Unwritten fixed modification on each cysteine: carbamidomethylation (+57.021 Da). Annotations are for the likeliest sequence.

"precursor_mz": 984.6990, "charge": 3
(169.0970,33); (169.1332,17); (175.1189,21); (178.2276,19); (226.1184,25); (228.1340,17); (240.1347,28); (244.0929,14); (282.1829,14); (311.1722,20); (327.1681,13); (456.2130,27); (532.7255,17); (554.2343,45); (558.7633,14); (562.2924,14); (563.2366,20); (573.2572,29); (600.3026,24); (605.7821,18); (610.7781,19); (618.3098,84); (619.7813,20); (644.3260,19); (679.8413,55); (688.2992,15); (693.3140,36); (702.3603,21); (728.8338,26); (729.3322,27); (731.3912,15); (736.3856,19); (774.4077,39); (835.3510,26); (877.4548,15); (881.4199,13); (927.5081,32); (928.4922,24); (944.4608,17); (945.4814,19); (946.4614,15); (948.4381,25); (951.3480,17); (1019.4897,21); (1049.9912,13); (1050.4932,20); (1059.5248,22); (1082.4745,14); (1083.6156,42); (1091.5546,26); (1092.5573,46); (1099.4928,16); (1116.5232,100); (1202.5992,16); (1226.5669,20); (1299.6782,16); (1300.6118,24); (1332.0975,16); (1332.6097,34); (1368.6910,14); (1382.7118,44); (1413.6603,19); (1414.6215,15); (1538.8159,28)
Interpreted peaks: 175.1189 (y1 +R) | 573.2572 (y4 +TCH) | 835.3510 (y6 +FD) | 948.4381 (y7 +I) | 1116.5232 (y9 +PA) | 558.7633 (y9 2+) | 244.0929 (b3 +EGG) | 1099.4928 (y9-NH3)
Top candidate: EGGIDVS(+79.97)DS(+79.97)DDEDDNLPAIFDTCHR
Chance of being right: 0.90
Modifications: phosphorylation on S7 and phosphorylation on S9
Precursor error: -3.0 ppm
Intensity explained: 15%
Cleavages seen: 6 of 24
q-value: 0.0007
Protein: RNA polymerase I-specific transcription initiation factor RRN3 (Rrn3, B2RS91)
Neutral mass: 2951.075 Da

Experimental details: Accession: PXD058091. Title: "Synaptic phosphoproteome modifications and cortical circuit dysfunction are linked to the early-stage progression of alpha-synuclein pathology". The sample analysed here came from Mus musculus. Conditions of this sample: strain: C57; material: sensorimotor cortex homogenate; treatment: monomeric alpha-synuclein (control); time: 3 months post-injection; extract: phosphopeptide enrichment (PolyMAC). Digested with trypsin. Spectra were recorded on Orbitrap Fusion Lumos using HCD fragmentation.